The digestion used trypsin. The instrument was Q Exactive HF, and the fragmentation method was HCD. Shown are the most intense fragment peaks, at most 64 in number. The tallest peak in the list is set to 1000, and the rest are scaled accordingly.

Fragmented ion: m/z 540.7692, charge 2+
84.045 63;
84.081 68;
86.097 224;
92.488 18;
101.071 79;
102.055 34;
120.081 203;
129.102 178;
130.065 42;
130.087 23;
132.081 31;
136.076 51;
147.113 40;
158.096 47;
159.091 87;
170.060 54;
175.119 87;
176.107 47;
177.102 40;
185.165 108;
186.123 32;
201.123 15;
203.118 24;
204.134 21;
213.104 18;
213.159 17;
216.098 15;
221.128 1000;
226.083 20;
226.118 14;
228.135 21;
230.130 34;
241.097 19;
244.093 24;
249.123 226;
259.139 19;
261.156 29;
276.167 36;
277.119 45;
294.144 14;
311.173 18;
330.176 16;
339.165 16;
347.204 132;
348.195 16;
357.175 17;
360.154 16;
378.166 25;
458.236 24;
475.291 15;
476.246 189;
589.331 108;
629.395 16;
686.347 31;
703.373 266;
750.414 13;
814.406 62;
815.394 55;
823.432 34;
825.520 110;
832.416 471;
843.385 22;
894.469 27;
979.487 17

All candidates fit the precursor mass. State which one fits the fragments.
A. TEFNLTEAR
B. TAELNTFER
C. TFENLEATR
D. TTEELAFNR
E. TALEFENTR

Option C. b and y ions with a match: 6 for A, 2 for B, 10 for C, 2 for D and 3 for E.

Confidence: near certain, 99%
Assignments: 84.045 imm E-H2O; 86.097 imm L/I; 102.055 imm E; 120.081 imm F; 175.119 y1+; 216.098 EN-CO internal; 221.128 a2+; 226.083 EN-H2O internal; 228.135 NL internal; 244.093 EN internal; 249.123 b2+; 259.139 y2-NH3+; 276.167 y2+; 277.119 FE internal; 330.176 y3-NH3+; 339.165 ENL-H2O internal; 347.204 y3+; 357.175 ENL internal; 360.154 b3-H2O+; 378.166 b3+; 458.236 y4-H2O+; 476.246 y4+; 589.331 y5+; 686.347 y6-NH3+; 703.373 y6+; 814.406 y7-H2O+; 815.394 y7-NH3+; 832.416 y7+; 979.487 y8+